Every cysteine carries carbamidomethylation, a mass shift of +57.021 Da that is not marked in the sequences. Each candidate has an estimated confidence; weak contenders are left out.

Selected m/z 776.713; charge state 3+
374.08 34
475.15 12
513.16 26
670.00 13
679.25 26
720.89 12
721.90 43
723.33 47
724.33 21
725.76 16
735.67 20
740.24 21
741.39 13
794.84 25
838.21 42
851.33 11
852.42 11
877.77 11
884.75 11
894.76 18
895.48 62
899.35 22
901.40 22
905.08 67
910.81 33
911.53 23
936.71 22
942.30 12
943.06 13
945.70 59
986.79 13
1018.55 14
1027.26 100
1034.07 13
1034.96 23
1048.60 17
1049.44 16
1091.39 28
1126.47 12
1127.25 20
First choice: RATNNLVDLATDRFSNTYQE
Probability correct: 99%
Cleavages seen: 7 of 19
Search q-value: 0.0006
Neutral mass: 2327.117 Da
Order taken from the database: R1-D8, L9-R13, N16-T17
Peak labels:
  1027.26 b18 2+
  945.70 b17 2+
  723.33 y12 2+
  838.21 b15 2+
  1091.39 b19 2+
  794.84 b14 2+
  936.71 b17-H2O 2+
  720.89 b13 2+

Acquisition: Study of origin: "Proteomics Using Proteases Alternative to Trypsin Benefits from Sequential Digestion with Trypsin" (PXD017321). Source species: Schizosaccharomyces pombe OY26. Sample conditions: strain: oy26; material: whole cell lysate; extract: in-gel digest with GluC. Enzyme: Glu-C. MS/MS on LTQ Orbitrap Elite, fragmentation by CID. Fragment tolerance: 0.5 m/z.